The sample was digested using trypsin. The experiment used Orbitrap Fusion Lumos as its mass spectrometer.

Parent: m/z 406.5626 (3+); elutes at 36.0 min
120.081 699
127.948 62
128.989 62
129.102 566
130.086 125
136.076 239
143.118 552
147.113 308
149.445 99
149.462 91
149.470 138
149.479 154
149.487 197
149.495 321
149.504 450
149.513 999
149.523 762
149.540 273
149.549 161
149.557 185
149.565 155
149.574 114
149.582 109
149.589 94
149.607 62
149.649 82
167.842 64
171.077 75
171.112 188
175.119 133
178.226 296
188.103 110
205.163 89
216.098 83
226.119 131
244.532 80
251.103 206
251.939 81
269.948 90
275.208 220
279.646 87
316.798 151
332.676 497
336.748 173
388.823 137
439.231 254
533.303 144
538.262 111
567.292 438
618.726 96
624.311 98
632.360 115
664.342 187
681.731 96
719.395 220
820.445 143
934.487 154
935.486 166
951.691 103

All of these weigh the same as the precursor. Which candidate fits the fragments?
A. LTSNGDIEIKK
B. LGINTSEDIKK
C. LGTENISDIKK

B, that is, LGINTSEDIKK. Totals of matched b and y ions: 2 for A, 7 for B and 3 for C.

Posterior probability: 99%
Interpreted peaks:
- 129.10: y1-H2O
- 130.09: y1-NH3
- 143.12: a2
- 147.11: y1
- 171.11: b2
- 275.21: y2
- 632.36: y5
- 719.40: y6
- 820.45: y7
- 934.49: y8
- 935.49: y8 iso1